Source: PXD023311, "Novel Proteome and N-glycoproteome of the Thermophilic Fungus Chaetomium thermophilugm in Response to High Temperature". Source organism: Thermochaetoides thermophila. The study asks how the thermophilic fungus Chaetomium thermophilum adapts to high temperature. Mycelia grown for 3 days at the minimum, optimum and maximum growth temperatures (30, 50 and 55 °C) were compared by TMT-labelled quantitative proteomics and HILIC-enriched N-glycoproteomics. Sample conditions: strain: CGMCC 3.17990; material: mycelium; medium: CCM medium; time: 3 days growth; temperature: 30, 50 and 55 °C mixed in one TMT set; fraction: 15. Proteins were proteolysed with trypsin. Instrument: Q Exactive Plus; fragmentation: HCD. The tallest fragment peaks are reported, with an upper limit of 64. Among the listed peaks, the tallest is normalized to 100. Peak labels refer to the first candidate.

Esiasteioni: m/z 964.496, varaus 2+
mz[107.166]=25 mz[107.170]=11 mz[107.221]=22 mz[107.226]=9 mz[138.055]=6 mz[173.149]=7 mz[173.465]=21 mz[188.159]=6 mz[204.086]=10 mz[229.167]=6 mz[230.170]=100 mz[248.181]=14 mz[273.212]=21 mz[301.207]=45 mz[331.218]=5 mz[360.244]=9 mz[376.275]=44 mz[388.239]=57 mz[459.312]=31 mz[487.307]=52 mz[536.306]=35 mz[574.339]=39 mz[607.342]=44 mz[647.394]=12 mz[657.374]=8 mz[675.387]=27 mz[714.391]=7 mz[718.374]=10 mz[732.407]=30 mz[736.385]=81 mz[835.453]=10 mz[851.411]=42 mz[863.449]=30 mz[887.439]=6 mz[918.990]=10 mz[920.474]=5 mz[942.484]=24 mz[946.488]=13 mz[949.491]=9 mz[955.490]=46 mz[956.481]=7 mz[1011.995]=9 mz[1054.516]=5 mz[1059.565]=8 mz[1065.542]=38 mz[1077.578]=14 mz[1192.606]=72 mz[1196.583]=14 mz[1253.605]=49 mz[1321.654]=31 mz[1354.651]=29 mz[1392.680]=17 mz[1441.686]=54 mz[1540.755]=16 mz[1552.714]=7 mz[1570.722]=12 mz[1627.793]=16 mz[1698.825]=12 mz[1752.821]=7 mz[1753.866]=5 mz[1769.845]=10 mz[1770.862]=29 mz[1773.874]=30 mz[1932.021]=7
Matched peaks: 376.275 [y1 +K[TMT6plex]], 536.306 [y2 +C[Carbamidomethyl]], 607.342 [y3 +A], 736.385 [y4 +E], 851.411 [y5 +D], 1065.542 [y7 +TL], 1196.583 [y8 +M], 1253.605 [y9 +G], 1354.651 [y10 +T], 1441.686 [y11 +S], 1540.755 [y12 +V], 1627.793 [y13 +S], 301.207 [b1 +[TMT6plex]-A], 388.239 [b2 +S], 487.307 [b3 +V], 574.339 [b4 +S], 675.387 [b5 +T], 732.407 [b6 +G], 863.449 [b7 +M], 1077.578 [b9 +TL], 1192.606 [b10 +D], 1321.654 [b11 +E], 1392.680 [b12 +A], 1552.714 [b13 +C[Carbamidomethyl]], 718.374 [y4-H2O], 657.374 [b5-H2O], 714.391 [b6-H2O], 946.488 [b8-H2O], 1059.565 [b9-H2O], 273.212 [a1], 360.244 [a2], 459.312 [a3], 647.394 [a5], 835.453 [a7], 955.490 [precursor-H2O(2+)], 230.170 [cleaved tag]
Proposed sequence: [TMT6plex]-ASVSTGMTLDEAC[Carbamidomethyl]K[TMT6plex] (0.99)
PTMs: a TMT 6/10/11-plex tag on the N-terminus, carbamidomethylation on C13 and a TMT 6/10/11-plex tag on K14
Chemical formula: C74[13C]8H140N18[15N]2O28S2
Share of listed intensity explained: 78%
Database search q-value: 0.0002
Order not shown by the fragments: T8-L9